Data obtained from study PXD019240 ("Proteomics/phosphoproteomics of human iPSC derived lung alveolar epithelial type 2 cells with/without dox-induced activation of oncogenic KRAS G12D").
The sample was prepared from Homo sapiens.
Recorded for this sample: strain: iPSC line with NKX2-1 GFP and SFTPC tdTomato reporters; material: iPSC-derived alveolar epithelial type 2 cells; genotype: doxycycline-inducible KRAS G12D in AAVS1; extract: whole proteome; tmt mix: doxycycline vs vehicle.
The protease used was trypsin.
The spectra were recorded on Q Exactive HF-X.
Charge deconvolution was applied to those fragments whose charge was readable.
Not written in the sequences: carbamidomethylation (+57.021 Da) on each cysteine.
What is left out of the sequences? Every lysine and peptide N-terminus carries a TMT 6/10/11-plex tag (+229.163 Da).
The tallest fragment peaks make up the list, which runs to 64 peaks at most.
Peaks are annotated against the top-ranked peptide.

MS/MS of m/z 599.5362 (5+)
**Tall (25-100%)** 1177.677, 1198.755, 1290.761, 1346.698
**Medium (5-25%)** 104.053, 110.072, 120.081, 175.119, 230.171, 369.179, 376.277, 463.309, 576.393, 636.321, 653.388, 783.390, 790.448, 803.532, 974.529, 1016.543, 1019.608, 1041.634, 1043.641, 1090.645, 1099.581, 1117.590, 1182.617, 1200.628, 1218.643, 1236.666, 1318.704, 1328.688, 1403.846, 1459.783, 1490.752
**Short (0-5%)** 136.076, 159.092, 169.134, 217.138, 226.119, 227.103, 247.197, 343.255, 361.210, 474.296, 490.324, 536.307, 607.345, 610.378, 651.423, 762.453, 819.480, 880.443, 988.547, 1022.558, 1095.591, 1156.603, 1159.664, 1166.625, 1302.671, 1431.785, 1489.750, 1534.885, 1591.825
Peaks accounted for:
175.12,y1 +R
803.53,y5
1019.61,y7 +SE
1090.65,y8 +A
1177.68,y9 +S
1290.76,y10 +L
1403.85,y11 +I
1534.89,y12 +M
343.26,b1 +I
490.32,b2 +F
653.39,b3 +Y
790.45,b4 +H
1016.54,b6 +PE
1117.59,b7 +T
1218.64,b8 +T
1346.70,b9 +Q
1459.78,b10 +L
1159.66,y9-H2O
1099.58,b7-H2O
1200.63,b8-H2O
1328.69,b9-H2O
762.45,a4
988.55,a6
1318.70,a9
1431.79,a10
227.10,PE internal
104.05,imm. M
110.07,imm. H
120.08,imm. F
136.08,imm. Y
230.17,intact tag
Putative IDs:
1. IFYHPETTQLMILSASEATVKR, probability 99%
Modifications: only the fixed ones
Molecular formula: C130[13C]8H223N31[15N]2O38S
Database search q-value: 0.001
Taxon: Homo sapiens
Observed mass: 2992.645 Da
Order not shown by the fragments: P5-E6, S16-E17, A18-K21